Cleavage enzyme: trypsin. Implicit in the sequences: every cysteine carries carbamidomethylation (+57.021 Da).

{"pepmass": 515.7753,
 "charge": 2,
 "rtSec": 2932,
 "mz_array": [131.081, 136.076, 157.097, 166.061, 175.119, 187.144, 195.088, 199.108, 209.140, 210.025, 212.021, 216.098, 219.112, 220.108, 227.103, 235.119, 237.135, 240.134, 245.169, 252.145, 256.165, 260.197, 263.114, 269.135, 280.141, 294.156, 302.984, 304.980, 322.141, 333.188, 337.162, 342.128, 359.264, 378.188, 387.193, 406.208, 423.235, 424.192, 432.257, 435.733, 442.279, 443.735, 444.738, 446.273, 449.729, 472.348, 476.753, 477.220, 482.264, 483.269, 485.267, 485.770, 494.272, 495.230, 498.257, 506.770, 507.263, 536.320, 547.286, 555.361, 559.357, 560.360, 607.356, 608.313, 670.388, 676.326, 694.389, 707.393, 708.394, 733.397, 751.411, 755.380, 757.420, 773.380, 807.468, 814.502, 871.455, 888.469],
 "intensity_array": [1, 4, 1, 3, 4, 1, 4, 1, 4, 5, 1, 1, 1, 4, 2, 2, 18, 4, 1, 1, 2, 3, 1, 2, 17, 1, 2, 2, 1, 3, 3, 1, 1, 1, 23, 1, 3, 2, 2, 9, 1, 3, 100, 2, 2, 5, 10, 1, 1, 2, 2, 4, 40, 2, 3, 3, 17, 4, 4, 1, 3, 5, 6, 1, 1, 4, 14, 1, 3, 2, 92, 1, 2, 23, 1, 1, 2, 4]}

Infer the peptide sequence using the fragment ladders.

The precursor sits at m/z 515.7753 with charge 2+, so the neutral mass is 1029.536 Da.

The y series is read from the C-terminus and starts from water plus a proton (19.018):
y1 175.119: +156.101 = R
y3 423.235: +248.116 = a mass that would fit F + T
y4 536.320: +113.085 = L/I
y5 607.356: +71.036 = A
y6 694.389: +87.033 = S
y7 751.411: +57.022 = G
y8 888.469: +137.058 = H
What is left from the last y ion to MH+: 142.07 = a mass that would fit A + A

Beginning at a proton (1.007), read the b ions from the N-terminus:
b ion 280.141: +279.134 = a stretch that the mass alone does not identify
b ion 337.162: +57.021 = G
b ion 424.192: +87.030 = S
b ion 495.230: +71.038 = A
b ion 608.313: +113.083 = L/I
b ion 755.380: +147.067 = F
What is left from the last b ion to MH+ less water: 257.15 = a mass that would fit E + K, or R + T

Across the two ladders, b 755.380 to the complement of y 175.119: 101.05 = T

Reading, N- to C-terminus: [gap 142.07]HGSALFTR (unresolved stretches are given as masses). L stands for leucine or isoleucine, which have the same mass.

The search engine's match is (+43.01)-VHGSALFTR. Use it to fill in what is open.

142.07: (+43.01)-V, 142.074 by calculation
The peptide's calculated mass is 1029.536 Da.

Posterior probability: 85%
Ion assignments: 175.12 (y1), 195.09 (int(HG)), 216.10 (int(GSA)), 252.15 (a2), 280.14 (b2), 337.16 (b3), 406.21 (y3-NH3), 423.24 (y3), 424.19 (b4), 435.73 (y8-H2O^2+), 444.74 (y8^2+), 477.22 (b5-H2O), 495.23 (b5), 506.77 (precursor-H2O^2+), 507.26 (precursor-NH3^2+), 536.32 (y4), 607.36 (y5), 608.31 (b6), 694.39 (y6), 733.40 (y7-H2O), 751.41 (y7), 755.38 (b7), 888.47 (y8)